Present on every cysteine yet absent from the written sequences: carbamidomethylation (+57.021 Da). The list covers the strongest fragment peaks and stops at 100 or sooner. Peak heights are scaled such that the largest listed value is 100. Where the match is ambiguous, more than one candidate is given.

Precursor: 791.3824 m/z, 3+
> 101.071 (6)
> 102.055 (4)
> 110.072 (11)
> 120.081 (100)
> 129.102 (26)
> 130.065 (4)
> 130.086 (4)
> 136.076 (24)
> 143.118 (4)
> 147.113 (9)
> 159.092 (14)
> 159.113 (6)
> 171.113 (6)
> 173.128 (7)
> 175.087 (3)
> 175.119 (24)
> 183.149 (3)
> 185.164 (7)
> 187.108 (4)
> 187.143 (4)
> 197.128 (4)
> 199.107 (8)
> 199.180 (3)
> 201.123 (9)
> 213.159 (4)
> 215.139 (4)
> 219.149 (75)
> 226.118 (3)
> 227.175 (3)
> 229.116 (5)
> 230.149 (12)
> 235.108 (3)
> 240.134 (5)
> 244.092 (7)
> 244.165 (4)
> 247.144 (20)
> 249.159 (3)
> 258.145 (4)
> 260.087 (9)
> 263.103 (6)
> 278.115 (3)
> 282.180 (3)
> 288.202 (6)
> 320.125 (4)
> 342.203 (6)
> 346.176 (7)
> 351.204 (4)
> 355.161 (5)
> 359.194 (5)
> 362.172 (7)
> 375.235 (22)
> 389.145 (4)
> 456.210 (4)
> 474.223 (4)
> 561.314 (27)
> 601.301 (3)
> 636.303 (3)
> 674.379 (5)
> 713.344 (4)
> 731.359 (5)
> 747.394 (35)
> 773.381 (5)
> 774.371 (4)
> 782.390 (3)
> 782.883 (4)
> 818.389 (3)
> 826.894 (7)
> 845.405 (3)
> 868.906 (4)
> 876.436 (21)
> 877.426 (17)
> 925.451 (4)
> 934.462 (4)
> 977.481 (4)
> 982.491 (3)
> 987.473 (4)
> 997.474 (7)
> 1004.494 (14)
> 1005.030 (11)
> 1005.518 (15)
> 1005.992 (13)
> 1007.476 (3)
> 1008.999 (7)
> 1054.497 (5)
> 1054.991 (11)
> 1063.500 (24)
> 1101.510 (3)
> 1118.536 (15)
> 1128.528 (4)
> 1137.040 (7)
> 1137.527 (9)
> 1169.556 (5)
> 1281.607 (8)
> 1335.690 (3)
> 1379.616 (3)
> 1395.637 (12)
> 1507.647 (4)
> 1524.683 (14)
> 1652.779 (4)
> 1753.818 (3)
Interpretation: VFDGSITKENYNQEWWSLR
Confidence: very high
Also possible: none found
Modified residues: none | Elemental formula: C108H154N28O33 | Monoisotopic mass: 2371.1233 Da | Precursor mass error: +0.9 ppm | Matched intensity: 71% | Bond coverage: 16 of 18 | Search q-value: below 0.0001 | Organism: Mus musculus | Neutral mass: 2371.125 Da | Order not shown by the fragments: G4-I6
Interpreted peaks: 101.071 = imm. Q, 102.055 = imm. E, 120.081 = imm. F, 136.076 = imm. Y, 159.092 = imm. W, 173.128 = internal-SI-CO, 175.119 = y1, 187.143 = internal-IT-CO, 197.128 = internal-IT-H2O, 201.123 = internal-SI, 215.139 = internal-IT, 219.149 = a2, 230.149 = internal-TK, 235.108 = internal-FD-CO, 240.134 = internal-KE-H2O, 244.092 = internal-EN, 247.144 = b2, 258.145 = internal-KE, 260.087 = internal-DGS, 263.103 = internal-FD, 278.115 = internal-NY, 288.202 = y2, 320.125 = internal-FDG, 359.194 = internal-TKE, 362.172 = b3, 375.235 = y3, 561.314 = y4, 601.301 = b6-H2O, 747.394 = y5, 826.894 = y12++, 868.906 = y13-NH3++, 876.436 = y6, 877.426 = y13++, 925.451 = y14-NH3++, 987.473 = y7-NH3, 997.474 = y16-NH3++, 1004.494 = y7, 1005.992 = y16++, 1054.497 = y17-H2O++, 1054.991 = y17-NH3++, 1063.500 = y17++, 1101.510 = y8-NH3, 1118.536 = y8, 1128.528 = y18-NH3++, 1137.040 = y18++, 1281.607 = y9, 1395.637 = y10, 1507.647 = y11-NH3, 1524.683 = y11, 1652.779 = y12, 1753.818 = y13

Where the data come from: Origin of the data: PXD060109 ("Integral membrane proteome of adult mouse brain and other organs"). The sample was obtained from Mus musculus. Recorded for this sample: genotype: wild type; material: lung; extract: integral membrane fraction (carbonate-extracted); time: adult. The protein sample was treated with trypsin for digestion.